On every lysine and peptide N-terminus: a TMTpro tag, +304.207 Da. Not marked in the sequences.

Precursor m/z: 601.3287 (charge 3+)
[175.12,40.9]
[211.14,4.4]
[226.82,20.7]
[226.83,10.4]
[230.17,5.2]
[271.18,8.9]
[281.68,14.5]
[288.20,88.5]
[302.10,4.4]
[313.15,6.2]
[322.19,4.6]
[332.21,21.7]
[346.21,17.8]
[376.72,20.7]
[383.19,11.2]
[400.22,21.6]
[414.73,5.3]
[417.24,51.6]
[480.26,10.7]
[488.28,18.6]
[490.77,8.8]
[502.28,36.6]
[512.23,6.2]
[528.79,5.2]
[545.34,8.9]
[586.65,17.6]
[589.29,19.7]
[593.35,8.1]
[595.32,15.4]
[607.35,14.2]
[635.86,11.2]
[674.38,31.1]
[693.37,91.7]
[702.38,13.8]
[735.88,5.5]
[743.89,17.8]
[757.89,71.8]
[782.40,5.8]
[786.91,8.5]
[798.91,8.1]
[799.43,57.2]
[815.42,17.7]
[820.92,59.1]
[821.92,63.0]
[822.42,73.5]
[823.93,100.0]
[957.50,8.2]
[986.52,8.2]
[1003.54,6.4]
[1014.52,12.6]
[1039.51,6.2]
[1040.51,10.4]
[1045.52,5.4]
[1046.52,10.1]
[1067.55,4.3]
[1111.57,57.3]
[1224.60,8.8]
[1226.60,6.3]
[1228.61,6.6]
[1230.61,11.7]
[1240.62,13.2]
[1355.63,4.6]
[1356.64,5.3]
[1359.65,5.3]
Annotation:
- y1+ +R, 175.12
- y2+ +I, 288.20
- y3+ +E, 417.24
- y5+ +GD, 589.29
- y6+ +L, 702.38
- y7+ +P, 799.43
- y7++, 400.22
- y9+ +GT, 957.50
- y10+ +G, 1014.52
- y11+ +P, 1111.57
- y12+ +E, 1240.62
- b2++ +TR, 281.68
- b3++ +E, 346.21
- b7+, 1003.54
- b7++, 502.28
- b9++ +PL, 607.35
- b10++ +G, 635.86
- b11++ +D, 693.37
- b12++ +E, 757.89
- y2-NH3+, 271.18
- y7-NH3+, 782.40
- b2-NH3+, 545.34
- b3-NH3+, 674.38
- b5-NH3++, 414.73
- b7-NH3+, 986.52
- prec-H2O+++, 595.32
- internal-PL, 211.14
- internal-GDE, 302.10
- internal-PGGT, 313.15
- internal-PLGD, 383.19
- internal-PLGDE, 512.23
Peptide: TREPGGTPLGDEIR [99%]
Modifications: only the fixed ones
Monoisotopic mass: 1800.9655 Da
Mass error: -0.7 ppm
Protein match: Thymidylate kinase (tmk, Q6MP28)
Residues: 39-52
Taxon: Bdellovibrio bacteriovorus
Precursor neutral mass: 1800.964 Da

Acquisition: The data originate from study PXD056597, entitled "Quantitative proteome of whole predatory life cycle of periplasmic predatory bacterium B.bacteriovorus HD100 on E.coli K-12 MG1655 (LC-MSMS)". Organism(s): Bdellovibrio bacteriovorus HD100. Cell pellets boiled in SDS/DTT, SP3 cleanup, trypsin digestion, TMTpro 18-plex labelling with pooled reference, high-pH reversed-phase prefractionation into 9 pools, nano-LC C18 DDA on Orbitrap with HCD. Recorded for this sample: strain: HD100 and K-12 MG1655; material: cell pellet; genotype: wild type; medium: Ca/HEPES buffer. Protease: trypsin. Spectrometer: Orbitrap Fusion Lumos.